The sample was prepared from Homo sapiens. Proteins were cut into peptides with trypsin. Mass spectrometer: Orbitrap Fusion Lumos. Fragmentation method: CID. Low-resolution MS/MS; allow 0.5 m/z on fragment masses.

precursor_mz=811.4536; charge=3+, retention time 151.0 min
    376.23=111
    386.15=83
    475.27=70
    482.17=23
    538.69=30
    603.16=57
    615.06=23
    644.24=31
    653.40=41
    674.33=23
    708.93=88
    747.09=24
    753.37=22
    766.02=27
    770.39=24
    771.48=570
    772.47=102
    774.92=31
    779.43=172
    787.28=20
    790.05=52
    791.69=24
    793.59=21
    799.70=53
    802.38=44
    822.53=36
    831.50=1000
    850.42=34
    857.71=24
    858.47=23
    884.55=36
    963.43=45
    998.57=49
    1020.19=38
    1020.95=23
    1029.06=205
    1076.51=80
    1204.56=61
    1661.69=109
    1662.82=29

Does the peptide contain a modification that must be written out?
Yes, modified as follows: a TMT 6/10/11-plex tag on the N-terminus and a TMT 6/10/11-plex tag on K17.

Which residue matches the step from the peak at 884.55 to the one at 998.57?
The match is asparagine (N): gap 114.02, residue mass 114.04.

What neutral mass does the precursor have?
2431.339 Da = 3 × (m/z − 1.00728).

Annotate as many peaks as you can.
376.23 y1; 386.15 y5^2; 475.27 y2; 615.06 y9^2; 644.24 b9-18^2; 653.40 b9^2; 674.33 y4; 708.93 b10-18^2; 753.37 y5-18; 766.02 b11-18^2; 771.48 y5; 772.47 y5+i; 774.92 b11^2; 831.50 b12^2; 850.42 b5; 884.55 y6; 963.43 b6; 998.57 y7; 1020.19 b16-18^2; 1029.06 b16^2; 1076.51 b7; 1204.56 b8; 1661.69 b12; 1662.82 b12+i

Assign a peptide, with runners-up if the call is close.
- [TMT6plex]-EAYEQLLQTENLPAQVK[TMT6plex] [99%]

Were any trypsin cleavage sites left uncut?
Zero missed sites.